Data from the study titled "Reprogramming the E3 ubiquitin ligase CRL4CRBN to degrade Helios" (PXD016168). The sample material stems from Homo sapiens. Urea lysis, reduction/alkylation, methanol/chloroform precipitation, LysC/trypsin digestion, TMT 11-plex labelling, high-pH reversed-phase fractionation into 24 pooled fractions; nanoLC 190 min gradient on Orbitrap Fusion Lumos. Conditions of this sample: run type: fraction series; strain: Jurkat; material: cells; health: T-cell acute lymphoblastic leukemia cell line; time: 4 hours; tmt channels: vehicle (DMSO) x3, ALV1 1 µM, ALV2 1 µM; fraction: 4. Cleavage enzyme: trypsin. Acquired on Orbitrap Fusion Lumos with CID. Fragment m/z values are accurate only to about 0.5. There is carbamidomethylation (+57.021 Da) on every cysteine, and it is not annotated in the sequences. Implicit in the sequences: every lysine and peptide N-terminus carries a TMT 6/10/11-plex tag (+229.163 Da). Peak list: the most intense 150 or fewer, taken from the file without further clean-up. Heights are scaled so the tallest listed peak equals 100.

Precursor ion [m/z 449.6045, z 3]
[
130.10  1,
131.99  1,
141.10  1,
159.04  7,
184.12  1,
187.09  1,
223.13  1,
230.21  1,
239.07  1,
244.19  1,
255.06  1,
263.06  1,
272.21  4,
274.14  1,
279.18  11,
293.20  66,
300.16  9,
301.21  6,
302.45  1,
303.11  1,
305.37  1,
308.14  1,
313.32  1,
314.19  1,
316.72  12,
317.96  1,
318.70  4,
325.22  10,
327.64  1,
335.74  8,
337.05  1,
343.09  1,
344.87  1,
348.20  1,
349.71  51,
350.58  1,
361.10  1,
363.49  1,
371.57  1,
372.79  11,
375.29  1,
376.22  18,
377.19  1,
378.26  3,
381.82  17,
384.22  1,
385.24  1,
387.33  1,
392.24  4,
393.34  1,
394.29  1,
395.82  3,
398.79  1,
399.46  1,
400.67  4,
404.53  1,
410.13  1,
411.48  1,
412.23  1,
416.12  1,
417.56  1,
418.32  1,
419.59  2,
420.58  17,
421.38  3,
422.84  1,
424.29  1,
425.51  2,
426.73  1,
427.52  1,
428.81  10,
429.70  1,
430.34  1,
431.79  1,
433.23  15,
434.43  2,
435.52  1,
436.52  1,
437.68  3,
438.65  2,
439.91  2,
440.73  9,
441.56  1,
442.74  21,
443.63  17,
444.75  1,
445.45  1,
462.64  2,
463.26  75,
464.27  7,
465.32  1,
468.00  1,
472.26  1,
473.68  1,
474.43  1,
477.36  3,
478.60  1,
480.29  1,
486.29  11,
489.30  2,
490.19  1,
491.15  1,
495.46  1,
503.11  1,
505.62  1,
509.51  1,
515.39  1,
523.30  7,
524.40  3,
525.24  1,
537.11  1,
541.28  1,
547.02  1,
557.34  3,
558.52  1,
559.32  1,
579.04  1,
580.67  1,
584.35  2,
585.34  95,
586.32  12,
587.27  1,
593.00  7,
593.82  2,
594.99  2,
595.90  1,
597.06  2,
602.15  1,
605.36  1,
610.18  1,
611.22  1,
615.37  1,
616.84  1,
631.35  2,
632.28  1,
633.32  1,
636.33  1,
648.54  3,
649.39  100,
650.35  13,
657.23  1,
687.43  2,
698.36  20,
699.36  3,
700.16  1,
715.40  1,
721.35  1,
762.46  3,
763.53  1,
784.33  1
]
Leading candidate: AFHIWSK (very strong)
Formula: C60[13C]8H101N13[15N]2O13
Backbone bonds with an ion: 4 of 6
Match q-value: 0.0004
Species: Homo sapiens
Observed mass: 1345.792 Da
Residues whose order the peaks leave open: A1-H3
What each peak is: 649.39: y3, 585.34: b3, 463.26: y2, 293.20: b3 2+, 349.71: b4 2+, 442.74: b5 2+, 698.36: b4, 376.22: y1, 381.82: y4 2+, 650.35: y3 isotope, 586.32: b3 isotope, 486.29: b6 2+, 372.79: y4-H2O 2+, 325.22: y3 2+, 464.27: y2 isotope, 159.04: imm. W, 762.46: y4, 557.34: a3, 699.36: b4 isotope, 631.35: y3-H2O, 377.19: y1 isotope, 632.28: y3-H2O isotope, 763.53: y4 isotope